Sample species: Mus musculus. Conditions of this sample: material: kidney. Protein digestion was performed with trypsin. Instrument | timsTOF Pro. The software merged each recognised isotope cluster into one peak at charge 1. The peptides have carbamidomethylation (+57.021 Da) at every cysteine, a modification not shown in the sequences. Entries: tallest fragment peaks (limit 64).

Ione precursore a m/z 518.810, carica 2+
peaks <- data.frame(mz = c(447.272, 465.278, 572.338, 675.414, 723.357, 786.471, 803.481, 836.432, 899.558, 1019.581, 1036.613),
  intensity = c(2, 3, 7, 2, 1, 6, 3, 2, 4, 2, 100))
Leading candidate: HLK[+86.0368]PLQSK
Match confidence: 0.90
Elemental formula: C47H81N13O13
Monoisotopic mass: 1035.6077 Da
Matched intensity: 95%
Cleavages seen: 5 of 7
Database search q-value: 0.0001
Measured neutral mass: 1035.605 Da
Order taken from the database: P4-L5, S7-K8
Annotated peaks:
| m/z | ion |
|---|---|
| 447.272 | b3-H2O+ |
| 465.278 | b3+ |
| 572.338 | y5+ |
| 675.414 | b5+ |
| 786.471 | y6+ |
| 803.481 | b6+ |
| 899.558 | y7+ |
| 1036.613 | prec+ |